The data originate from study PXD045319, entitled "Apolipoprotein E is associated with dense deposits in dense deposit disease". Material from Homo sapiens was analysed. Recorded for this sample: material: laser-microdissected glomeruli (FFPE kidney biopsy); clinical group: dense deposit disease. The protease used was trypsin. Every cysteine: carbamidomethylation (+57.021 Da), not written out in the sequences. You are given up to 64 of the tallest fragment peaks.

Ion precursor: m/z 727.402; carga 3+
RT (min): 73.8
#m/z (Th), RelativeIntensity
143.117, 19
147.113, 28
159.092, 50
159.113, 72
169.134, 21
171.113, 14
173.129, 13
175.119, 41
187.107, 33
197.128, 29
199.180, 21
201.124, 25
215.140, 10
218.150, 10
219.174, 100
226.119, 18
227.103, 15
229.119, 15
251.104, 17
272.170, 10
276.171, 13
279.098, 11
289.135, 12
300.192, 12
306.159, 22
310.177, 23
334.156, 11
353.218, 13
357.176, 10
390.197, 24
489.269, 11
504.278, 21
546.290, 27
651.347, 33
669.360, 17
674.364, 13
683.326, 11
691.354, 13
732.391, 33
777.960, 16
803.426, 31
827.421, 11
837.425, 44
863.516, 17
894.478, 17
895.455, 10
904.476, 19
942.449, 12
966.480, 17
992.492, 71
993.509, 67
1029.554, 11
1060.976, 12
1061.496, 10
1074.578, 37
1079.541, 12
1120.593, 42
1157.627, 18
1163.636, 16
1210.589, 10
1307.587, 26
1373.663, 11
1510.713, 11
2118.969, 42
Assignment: LGGSSGPLPQVIGLTASVGVGDAK, high
Chemical formula: C95H162N26O32
Theoretical neutral mass: 2179.1848 Da
Backbone bonds with an ion: 13 of 23
Protein: Antiviral innate immune response receptor RIG-I (RIGI, O95786)
Organism: Homo sapiens
Annotation: a2+ (143.117); y1+ (147.113); b2+ (171.113); y2-NH3+ (201.124); y2+ (218.150); y4+ (390.197); y5+ (489.269); y6+ (546.290); b8-H2O+ (651.347); b8+ (669.360); y8+ (732.391); y9+ (803.426); b10+ (894.478); y10+ (904.476); y12+ (1074.578); b13+ (1163.636)
Probably co-isolated: SVILDCTPTGTHDHYMLEWFLTDR (4+, m/z 727.59): y1+ (175.119); b2+ (187.107); b3+ (300.192); y4+ (504.278); y6+ (837.425); y9+ (1210.589); y10+ (1373.663); y11+ (1510.713); y17+ (2118.969)